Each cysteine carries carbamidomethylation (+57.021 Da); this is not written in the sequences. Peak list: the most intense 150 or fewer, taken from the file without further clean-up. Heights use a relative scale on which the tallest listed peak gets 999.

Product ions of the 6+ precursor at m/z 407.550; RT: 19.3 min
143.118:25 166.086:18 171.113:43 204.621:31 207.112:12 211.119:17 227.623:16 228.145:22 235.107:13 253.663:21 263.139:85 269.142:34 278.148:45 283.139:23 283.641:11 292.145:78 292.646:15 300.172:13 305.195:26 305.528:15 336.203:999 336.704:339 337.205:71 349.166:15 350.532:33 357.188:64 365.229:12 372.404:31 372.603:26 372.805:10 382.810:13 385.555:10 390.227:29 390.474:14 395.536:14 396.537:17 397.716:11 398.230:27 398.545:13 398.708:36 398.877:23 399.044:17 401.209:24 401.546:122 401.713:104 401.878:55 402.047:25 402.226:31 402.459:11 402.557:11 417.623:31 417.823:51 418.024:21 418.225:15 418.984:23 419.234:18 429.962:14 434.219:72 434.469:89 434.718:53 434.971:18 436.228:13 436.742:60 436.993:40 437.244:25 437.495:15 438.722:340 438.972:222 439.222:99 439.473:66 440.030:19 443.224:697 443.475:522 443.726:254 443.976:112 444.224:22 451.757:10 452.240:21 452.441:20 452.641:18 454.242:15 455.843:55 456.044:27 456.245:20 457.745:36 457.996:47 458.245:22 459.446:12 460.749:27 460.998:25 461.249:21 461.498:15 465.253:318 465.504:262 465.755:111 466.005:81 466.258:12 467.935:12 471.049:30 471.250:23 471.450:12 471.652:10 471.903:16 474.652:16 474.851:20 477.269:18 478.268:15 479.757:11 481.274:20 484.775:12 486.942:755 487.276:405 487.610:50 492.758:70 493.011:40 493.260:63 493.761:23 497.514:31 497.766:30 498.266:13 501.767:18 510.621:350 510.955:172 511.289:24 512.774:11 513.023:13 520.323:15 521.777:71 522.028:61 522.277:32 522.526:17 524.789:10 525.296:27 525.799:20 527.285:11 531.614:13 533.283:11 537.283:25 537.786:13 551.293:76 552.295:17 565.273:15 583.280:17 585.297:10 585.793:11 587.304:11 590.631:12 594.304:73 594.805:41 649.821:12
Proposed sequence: AREPENADKTAKAKGSDLRVHF
Probability: 90%
Other candidates: none in contention
Mods: none
Molecular formula: C104H170N34O34
Explained intensity: 18%
Bond coverage: 8 of 21
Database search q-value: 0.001
Protein match: Uncharacterized protein (CHLRE_13g568900v5, A8HS59)
Organism: Chlamydomonas reinhardtii
Order taken from the database: A1-R2, A7-K9, T10-D17, L18-H21
Fragment ions:
- y_1, 166.086
- b_2-NH3, 211.119
- b_4++, 227.623
- b_2, 228.145
- b_5-H2O++, 283.139
- b_5-H2O++ isotope, 283.641
- b_5++, 292.145
- b_5++ isotope, 292.646
- y_5++, 336.203
- y_5++ isotope, 336.704
- y_5++ 2nd isotope, 337.205
- b_6++, 349.166
- b_3, 357.188
- b_4-H2O, 436.228
- b_4, 454.242
- y_13+++, 477.269
- b_5-H2O, 565.273
- b_5, 583.280
- b_17+++, 590.631

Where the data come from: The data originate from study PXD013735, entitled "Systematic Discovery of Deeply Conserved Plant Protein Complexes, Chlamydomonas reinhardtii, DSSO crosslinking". The biological material was derived from Chlamydomonas reinhardtii. Recorded for this sample: run type: fraction series; strain: UTEX 90; material: whole-cell native extract; treatment: DSSO crosslinking (0.5 mM, 1 hour); extract: size exclusion chromatography fraction of native extract; fraction: SEC fraction 6. The proteins were cleaved with chymotrypsin. The instrument was Orbitrap Fusion Lumos, and the fragmentation method was CID.